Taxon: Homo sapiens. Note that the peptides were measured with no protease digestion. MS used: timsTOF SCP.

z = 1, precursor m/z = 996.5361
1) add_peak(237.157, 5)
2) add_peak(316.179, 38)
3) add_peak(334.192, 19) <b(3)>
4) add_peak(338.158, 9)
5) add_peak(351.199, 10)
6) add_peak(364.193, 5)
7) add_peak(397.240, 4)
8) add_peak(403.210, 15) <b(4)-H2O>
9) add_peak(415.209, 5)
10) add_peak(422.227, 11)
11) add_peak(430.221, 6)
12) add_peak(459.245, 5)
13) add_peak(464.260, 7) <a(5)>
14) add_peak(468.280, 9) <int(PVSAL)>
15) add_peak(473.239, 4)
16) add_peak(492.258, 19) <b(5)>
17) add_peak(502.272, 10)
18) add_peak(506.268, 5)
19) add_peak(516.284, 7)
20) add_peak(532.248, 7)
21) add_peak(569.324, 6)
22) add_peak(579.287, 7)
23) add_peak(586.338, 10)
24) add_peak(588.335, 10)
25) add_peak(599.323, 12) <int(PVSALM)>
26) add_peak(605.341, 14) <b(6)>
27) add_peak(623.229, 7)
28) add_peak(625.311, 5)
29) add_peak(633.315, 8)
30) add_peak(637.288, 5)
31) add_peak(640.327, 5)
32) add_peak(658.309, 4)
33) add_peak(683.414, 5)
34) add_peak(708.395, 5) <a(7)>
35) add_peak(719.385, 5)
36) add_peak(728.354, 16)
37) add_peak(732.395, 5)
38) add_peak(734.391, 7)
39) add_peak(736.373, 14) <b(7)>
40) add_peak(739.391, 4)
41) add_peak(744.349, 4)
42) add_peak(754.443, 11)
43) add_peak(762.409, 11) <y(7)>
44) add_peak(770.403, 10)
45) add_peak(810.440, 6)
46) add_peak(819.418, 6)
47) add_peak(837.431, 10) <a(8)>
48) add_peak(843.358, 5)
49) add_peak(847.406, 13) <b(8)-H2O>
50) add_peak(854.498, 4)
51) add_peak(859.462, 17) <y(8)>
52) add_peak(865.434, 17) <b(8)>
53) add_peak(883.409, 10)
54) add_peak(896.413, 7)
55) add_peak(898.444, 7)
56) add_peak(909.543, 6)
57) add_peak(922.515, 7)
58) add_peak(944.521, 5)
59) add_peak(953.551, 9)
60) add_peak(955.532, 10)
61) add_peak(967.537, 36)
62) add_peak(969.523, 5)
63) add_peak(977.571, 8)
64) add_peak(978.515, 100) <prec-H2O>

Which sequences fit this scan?
HPVSALMEI
Chance of being right: 0.99
Alternative assignments: none

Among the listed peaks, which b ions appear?
b3, b5, b6, b7 and b8.

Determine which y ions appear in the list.
y7 and y8.

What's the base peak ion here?
Ion: prec-H2O. m/z: 978.515. Corresponds to the whole peptide after loss of water.

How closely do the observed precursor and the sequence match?
Using the theoretical m/z of 996.5183, one obtains an error of +17.9 ppm.